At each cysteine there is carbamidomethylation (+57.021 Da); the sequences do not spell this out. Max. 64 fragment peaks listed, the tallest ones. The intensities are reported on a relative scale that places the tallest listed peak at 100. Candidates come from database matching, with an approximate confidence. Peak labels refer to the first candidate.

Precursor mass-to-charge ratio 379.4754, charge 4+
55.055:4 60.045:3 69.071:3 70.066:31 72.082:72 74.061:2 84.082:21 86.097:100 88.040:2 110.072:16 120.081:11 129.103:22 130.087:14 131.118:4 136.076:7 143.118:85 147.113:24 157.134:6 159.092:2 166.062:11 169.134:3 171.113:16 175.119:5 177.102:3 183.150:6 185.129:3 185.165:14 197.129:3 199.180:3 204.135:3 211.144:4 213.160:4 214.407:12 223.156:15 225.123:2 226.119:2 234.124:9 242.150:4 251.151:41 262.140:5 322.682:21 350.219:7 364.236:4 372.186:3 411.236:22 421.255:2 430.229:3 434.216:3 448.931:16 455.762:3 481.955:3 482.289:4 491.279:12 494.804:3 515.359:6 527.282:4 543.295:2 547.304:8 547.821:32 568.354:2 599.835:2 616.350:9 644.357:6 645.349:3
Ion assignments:
147.113,y1
74.061,y1(2+)
262.140,y2
430.229,y4
527.282,y5
455.762,y8(2+)
491.279,y9(2+)
547.821,y10(2+)
616.350,y11(2+)
411.236,y11(3+)
448.931,y12(3+)
481.955,y13(3+)
171.113,b2
421.255,b4
494.804,b9(2+)
129.103,y1-18
130.087,y1-17
143.118,a2
157.134,int IA-28
185.129,int IA
185.165,int VL-28
213.160,int VL
223.156,int LH-28
251.151,int LH
350.219,int VLH
364.236,int LHI
70.066,imm. P
72.082,imm. V
84.082,imm. K-17
86.097,imm. L/I
88.040,imm. D
110.072,imm. H
482.289,y13(3+) isotope
Assignment: AVLHIALRNPPADK
Estimated confidence: confident
Next best: -
Modified residues: none; Formula: C68H115N21O18; Precursor error: -0.3 ppm; Bond coverage: 10 of 13; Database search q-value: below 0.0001; Source protein: Glucose-6-phosphate isomerase (CNAG_03916, J9VJ43); Protein positions: 101-114; Observed mass: 1513.872 Da

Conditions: The sample derives from Cryptococcus neoformans VNI. Conditions of this sample: strain: clinical isolate 2807 (VNI); material: cytoplasmic protein extract of yeast cells; medium: minimal medium. Proteins were subjected to digestion with trypsin. The spectra were recorded on Q Exactive HF.